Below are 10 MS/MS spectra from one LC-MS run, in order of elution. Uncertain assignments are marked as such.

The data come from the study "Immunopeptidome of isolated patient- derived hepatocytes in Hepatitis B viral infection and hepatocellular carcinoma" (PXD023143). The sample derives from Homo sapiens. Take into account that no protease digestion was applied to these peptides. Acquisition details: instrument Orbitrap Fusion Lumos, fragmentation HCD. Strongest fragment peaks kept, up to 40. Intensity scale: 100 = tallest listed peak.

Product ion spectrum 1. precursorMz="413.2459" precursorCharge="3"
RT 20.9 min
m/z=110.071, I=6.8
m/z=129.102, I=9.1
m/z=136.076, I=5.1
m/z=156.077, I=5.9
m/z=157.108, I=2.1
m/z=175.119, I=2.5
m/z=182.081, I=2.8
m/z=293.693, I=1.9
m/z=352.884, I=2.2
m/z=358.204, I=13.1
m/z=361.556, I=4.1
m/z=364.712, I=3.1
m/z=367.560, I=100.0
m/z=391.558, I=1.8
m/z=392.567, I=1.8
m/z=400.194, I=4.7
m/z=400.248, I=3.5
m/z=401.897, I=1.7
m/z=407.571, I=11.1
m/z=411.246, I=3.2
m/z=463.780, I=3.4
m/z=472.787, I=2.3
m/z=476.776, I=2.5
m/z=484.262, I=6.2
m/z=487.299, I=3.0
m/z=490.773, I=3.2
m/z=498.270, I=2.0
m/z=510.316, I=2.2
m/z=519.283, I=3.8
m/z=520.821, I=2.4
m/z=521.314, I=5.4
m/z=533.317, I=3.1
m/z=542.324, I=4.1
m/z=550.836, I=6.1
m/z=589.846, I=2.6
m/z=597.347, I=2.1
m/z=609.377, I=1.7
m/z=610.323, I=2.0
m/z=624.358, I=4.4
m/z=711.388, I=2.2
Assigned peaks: 407.571 [p-NH3(3+)], 110.071 [H immonium], 484.262 [b4-NH3], 156.077 [y1], 624.358 [y5], 463.780 [b8(2+)], 411.246 [y3], 533.317 [b9-NH3(2+)], 364.712 [b6(2+)], 510.316 [y4], 711.388 [b6-NH3], 157.108 [b2(2+)], 597.347 [b5-NH3]
Likeliest peptide: RRTSINVVRH - 0.99

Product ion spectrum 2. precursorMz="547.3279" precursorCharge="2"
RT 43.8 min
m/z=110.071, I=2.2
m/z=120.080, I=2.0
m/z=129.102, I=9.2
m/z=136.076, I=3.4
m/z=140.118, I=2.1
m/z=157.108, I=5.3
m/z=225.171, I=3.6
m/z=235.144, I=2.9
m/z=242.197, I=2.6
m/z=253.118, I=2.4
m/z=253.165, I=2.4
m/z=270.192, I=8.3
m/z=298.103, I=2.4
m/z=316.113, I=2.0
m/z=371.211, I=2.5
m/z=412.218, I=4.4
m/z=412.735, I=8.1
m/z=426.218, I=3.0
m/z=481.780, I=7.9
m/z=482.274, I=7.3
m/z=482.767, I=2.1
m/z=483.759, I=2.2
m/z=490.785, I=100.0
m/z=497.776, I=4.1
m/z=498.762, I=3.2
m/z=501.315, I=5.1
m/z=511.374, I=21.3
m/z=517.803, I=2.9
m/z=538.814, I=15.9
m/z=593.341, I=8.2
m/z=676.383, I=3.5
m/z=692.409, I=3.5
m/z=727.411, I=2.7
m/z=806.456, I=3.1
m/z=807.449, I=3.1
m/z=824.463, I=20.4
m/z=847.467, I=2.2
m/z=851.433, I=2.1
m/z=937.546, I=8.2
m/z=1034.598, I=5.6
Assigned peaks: nothing assigned
Likeliest peptide: no reliable match

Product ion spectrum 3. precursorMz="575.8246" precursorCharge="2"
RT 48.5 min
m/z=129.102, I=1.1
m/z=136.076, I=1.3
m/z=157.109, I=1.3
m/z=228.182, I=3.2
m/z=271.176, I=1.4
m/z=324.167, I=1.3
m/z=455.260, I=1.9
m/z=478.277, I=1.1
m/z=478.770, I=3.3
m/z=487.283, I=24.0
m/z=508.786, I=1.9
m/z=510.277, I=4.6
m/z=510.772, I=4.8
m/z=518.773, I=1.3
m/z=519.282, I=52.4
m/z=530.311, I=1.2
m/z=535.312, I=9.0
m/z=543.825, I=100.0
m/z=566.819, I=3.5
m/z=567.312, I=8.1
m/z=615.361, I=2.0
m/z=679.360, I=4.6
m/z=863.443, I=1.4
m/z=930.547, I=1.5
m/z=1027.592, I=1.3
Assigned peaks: 543.825 [p-CH4SO(2+)], 567.312 [p-NH3(2+)], 510.277 [b8(2+)], 679.360 [b5], 566.819 [p-H2O(2+)], 228.182 [a2], 615.361 [b5-CH4SO], 455.260 [y4-NH3], 930.547 [y8-CH4SO], 271.176 [y2-NH3], 863.443 [b7], 136.076 [Y immonium]
Likeliest peptide: RVM(ox)LYPSRI - 0.90

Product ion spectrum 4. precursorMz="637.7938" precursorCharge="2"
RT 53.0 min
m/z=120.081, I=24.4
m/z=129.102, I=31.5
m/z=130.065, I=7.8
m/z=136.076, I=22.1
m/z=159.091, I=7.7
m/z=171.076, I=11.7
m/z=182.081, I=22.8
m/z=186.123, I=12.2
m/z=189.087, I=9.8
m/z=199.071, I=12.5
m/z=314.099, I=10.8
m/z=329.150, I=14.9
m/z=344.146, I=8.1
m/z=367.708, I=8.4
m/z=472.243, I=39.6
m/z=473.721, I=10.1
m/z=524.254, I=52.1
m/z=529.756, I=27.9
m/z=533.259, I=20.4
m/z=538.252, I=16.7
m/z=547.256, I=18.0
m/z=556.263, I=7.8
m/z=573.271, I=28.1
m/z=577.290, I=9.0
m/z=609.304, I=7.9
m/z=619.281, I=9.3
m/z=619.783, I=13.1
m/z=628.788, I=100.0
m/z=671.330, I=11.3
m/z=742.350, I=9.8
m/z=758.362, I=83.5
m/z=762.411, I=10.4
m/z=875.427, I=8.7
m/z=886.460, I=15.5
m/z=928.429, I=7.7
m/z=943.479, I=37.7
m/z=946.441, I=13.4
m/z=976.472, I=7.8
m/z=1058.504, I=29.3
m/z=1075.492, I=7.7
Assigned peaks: 628.788 [p-H2O(2+)], 758.362 [y5], 472.243 [y7(2+)], 943.479 [y7], 1058.504 [y8], 573.271 [y9(2+)], 529.756 [y8(2+)], 120.081 [F immonium], 182.081 [y1], 136.076 [Y immonium], 547.256 [b9(2+)], 538.252 [b9-H2O(2+)], 886.460 [y6], 329.150 [y2], 946.441 [b8], 199.071 [b2-H2O], 186.123 [internal GK], 671.330 [y4], 314.099 [b3-H2O], 473.721 [b8(2+)], 742.350 [b7-H2O], 189.087 [a2], 577.290 [internal SRWF], 159.091 [W immonium], 1075.492 [b9-H2O], 928.429 [b8-H2O]
Likeliest peptide: ESDGKSRWFY - 0.99

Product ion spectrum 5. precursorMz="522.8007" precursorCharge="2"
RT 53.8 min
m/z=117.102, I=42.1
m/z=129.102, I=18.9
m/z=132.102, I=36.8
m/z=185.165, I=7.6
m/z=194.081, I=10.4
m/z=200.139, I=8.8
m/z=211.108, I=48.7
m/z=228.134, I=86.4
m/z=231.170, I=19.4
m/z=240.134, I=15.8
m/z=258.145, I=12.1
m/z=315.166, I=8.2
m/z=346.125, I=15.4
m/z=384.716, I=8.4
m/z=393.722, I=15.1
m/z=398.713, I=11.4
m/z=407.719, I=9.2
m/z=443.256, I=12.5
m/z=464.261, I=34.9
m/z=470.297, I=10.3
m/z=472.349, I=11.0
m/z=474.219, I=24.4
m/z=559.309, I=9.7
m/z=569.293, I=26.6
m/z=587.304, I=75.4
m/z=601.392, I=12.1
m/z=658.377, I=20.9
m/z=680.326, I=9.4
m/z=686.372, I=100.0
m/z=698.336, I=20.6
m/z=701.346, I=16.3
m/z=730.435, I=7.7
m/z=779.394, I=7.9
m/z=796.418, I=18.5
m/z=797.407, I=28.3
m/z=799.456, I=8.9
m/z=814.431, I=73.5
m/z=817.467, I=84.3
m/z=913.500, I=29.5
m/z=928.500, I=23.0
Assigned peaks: 228.134 [b2], 817.467 [y7], 814.431 [b7], 211.108 [b2-NH3], 132.102 [y1], 464.261 [y8-H2O(2+)], 913.500 [b8], 797.407 [b7-NH3], 474.219 [internal SEEK], 928.500 [y8-NH3], 231.170 [y2], 796.418 [b7-H2O], 701.346 [b6], 240.134 [internal EK-H2O], 346.125 [internal SEE], 601.392 [y5], 258.145 [internal EK], 398.713 [b7-H2O(2+)], 472.349 [y4], 470.297 [internal EKLV], 407.719 [b7(2+)], 799.456 [y7-H2O], 200.139 [a2], 315.166 [b3], 730.435 [y6]
Likeliest peptide: VQSEEKLVI - 0.99

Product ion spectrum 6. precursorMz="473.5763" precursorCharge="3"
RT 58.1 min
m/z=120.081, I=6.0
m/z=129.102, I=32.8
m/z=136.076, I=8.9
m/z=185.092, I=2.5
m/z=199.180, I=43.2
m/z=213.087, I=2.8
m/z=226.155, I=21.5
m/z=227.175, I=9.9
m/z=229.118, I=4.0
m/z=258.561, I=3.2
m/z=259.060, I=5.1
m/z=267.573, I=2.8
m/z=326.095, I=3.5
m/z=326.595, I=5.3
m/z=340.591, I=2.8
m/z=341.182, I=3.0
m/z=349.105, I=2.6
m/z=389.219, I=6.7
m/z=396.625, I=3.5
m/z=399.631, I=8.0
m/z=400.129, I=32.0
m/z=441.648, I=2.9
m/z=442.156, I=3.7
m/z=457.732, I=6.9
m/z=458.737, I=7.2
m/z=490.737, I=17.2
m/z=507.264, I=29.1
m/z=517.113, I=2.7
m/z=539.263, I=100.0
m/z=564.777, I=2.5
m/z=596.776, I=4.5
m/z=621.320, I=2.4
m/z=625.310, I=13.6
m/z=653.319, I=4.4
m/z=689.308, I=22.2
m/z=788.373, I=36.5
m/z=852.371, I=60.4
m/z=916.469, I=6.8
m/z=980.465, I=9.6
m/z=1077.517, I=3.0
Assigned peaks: 539.263 [y8(2+)], 852.371 [y6], 199.180 [a2], 788.373 [y6-CH4SO], 507.264 [y8-CH4SO(2+)], 689.308 [y5], 226.155 [internal PK], 490.737 [y7(2+)], 625.310 [y5-CH4SO], 227.175 [b2], 980.465 [y7], 136.076 [Y immonium], 458.737 [b8-H2O(2+)], 916.469 [y7-CH4SO], 389.219 [internal PKY], 120.081 [F immonium], 596.776 [y9(2+)], 653.319 [y10(2+)], 229.118 [internal LD], 341.182 [internal DPK], 1077.517 [y8], 213.087 [internal DP], 185.092 [internal DP-CO], 564.777 [y9-CH4SO(2+)], 621.320 [y10-CH4SO(2+)]
Likeliest peptide: LLDPKYGM(ox)FRY - 0.99

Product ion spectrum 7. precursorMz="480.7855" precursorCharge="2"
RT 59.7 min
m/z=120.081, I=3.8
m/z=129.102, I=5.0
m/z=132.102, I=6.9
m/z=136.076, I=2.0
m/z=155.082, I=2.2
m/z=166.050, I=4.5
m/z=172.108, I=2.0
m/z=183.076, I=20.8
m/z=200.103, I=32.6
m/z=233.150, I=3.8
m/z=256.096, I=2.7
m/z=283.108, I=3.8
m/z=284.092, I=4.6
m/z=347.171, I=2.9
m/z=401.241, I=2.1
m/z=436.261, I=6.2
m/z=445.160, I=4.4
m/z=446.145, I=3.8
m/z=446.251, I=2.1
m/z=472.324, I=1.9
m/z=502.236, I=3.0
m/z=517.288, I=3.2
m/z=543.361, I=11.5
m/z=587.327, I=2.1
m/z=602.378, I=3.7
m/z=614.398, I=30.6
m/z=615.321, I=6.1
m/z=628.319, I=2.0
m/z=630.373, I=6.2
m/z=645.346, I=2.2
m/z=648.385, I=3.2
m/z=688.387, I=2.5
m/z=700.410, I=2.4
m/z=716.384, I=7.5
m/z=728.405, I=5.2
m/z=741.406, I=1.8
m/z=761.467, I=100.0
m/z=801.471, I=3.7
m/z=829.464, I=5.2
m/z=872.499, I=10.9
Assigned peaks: 761.467 [y7], 200.103 [b2], 614.398 [y6], 183.076 [b2-NH3], 543.361 [y5], 872.499 [y8-NH3], 716.384 [b7], 132.102 [y1], 829.464 [b8], 120.081 [F immonium], 801.471 [a8], 347.171 [b3], 688.387 [a7], 645.346 [b6], 446.251 [internal FAAR], 628.319 [b6-NH3], 172.108 [a2], 472.324 [y4]
Likeliest peptide: AQFAARAII - 0.99

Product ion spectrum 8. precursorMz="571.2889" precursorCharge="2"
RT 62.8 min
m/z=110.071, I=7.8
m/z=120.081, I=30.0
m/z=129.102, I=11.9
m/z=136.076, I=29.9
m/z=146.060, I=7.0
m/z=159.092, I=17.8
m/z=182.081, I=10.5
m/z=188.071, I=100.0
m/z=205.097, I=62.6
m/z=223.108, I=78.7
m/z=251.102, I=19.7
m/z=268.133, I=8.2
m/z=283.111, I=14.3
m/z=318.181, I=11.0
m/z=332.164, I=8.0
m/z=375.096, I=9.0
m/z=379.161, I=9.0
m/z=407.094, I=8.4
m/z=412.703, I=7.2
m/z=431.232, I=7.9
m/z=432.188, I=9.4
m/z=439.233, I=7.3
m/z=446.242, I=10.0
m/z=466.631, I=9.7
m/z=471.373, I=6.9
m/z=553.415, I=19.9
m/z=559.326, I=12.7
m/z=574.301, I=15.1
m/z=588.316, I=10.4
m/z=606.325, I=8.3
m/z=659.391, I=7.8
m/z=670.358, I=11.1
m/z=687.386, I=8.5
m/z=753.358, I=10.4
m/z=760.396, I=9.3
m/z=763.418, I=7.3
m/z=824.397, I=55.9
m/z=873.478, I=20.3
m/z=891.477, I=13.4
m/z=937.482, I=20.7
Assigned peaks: 223.108 [a2], 205.097 [y1], 824.397 [b7], 136.076 [Y immonium], 937.482 [b8], 873.478 [b8-CH4SO], 251.102 [b2], 159.092 [W immonium], 891.477 [y7], 318.181 [y2], 588.316 [b5-H2O], 753.358 [b6], 446.242 [y7(2+)], 760.396 [b7-CH4SO], 379.161 [b3], 606.325 [b5], 332.164 [internal M(ox)AL], 431.232 [internal VM(ox)AL], 763.418 [y6], 412.703 [b7(2+)]
Likeliest peptide: SYQKVM(ox)ALW - 0.99

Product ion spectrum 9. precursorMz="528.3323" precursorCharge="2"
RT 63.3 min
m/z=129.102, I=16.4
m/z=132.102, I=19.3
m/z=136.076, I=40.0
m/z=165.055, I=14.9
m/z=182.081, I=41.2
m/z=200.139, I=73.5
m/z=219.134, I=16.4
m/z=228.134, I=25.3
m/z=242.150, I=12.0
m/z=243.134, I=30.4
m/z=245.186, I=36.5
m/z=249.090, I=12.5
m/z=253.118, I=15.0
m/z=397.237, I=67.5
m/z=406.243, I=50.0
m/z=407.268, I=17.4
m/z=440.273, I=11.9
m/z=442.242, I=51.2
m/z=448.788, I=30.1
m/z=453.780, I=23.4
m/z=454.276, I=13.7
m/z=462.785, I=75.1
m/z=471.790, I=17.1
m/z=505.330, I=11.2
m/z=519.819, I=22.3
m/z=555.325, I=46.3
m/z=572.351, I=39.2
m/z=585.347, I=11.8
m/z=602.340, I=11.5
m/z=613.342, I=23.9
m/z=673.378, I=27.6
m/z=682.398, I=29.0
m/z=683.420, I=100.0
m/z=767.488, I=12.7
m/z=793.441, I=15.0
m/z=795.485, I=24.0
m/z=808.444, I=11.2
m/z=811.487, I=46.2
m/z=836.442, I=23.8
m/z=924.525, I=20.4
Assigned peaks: 683.420 [b6], 462.785 [b8(2+)], 397.237 [b7-H2O(2+)], 442.242 [b4], 406.243 [b7(2+)], 555.325 [b5], 245.186 [y2], 453.780 [b8-H2O(2+)], 519.819 [p-NH3(2+)], 132.102 [y1], 454.276 [b8-NH3(2+)], 242.150 [internal QL]
Likeliest peptide: GRIDIKQLI - 0.99

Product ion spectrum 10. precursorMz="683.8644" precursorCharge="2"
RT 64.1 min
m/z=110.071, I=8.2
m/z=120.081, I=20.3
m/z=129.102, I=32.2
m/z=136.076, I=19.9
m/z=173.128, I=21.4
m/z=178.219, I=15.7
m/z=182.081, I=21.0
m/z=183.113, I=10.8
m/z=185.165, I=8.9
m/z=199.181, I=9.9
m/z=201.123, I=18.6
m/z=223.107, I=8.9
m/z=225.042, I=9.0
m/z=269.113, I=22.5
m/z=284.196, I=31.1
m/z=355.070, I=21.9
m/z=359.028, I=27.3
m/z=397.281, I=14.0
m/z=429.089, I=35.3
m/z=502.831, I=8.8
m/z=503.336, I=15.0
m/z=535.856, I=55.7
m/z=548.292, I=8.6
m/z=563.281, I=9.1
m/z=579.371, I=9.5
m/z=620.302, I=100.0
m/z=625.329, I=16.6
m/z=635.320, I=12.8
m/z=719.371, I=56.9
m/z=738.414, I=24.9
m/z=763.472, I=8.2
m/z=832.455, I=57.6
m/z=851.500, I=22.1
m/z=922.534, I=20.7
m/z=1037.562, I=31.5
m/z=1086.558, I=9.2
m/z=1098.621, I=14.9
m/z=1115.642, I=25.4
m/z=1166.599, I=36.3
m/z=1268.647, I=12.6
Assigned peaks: 1166.599 [y10], 1037.562 [y9], 738.414 [y6], 269.113 [y2], 851.500 [y7], 173.128 [a2], 182.081 [y1], 922.534 [y8], 136.076 [Y immonium], 201.123 [b2], 625.329 [y5], 1098.621 [b10], 183.113 [b2-H2O]
Likeliest peptide: VTEDALIRTVSY - 0.99